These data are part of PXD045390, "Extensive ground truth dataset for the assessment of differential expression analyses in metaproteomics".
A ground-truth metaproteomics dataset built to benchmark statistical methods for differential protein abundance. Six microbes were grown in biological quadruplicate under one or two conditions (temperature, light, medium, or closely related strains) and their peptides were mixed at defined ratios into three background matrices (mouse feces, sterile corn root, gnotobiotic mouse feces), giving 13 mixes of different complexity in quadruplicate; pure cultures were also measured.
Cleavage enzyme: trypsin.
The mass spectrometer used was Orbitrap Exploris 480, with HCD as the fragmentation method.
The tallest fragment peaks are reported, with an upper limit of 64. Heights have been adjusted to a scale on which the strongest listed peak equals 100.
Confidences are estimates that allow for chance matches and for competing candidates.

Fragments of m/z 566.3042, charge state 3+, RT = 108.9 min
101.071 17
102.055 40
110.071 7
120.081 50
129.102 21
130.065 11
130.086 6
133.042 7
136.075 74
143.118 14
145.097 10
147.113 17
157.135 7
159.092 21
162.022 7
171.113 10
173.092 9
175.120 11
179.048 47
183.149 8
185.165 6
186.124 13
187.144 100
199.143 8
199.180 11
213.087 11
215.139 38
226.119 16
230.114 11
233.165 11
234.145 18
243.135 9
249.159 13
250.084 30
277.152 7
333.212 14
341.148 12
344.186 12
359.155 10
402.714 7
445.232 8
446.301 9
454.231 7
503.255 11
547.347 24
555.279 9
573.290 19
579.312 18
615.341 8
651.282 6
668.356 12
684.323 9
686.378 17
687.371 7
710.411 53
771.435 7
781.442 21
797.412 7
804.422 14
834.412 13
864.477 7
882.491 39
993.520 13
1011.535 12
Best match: TLETQLETAYTIVSK (0.99)
Order not shown by the fragments: T1-L2
Marked peaks: 147.113 = y(1); 234.145 = y(2); 333.212 = y(3); 446.301 = y(4); 547.347 = y(5); 710.411 = y(6); 781.442 = y(7); 882.491 = y(8); 1011.535 = y(9); 215.139 = b(2); 344.186 = b(3); 445.232 = b(4); 573.290 = b(5); 686.378 = b(6); 129.102 = y(1)-H2O; 130.086 = y(1)-NH3; 864.477 = y(8)-H2O; 993.520 = y(9)-H2O; 555.279 = b(5)-H2O; 668.356 = b(6)-H2O; 797.412 = b(7)-H2O; 187.144 = a(2); 145.097 = internal-TA-CO; 173.092 = internal-TA; 230.114 = internal-TQ; 243.135 = internal-LE; 341.148 = internal-ETQ-H2O; 359.155 = internal-ETQ; 101.071 = Q immonium; 102.055 = E immonium; 136.075 = Y immonium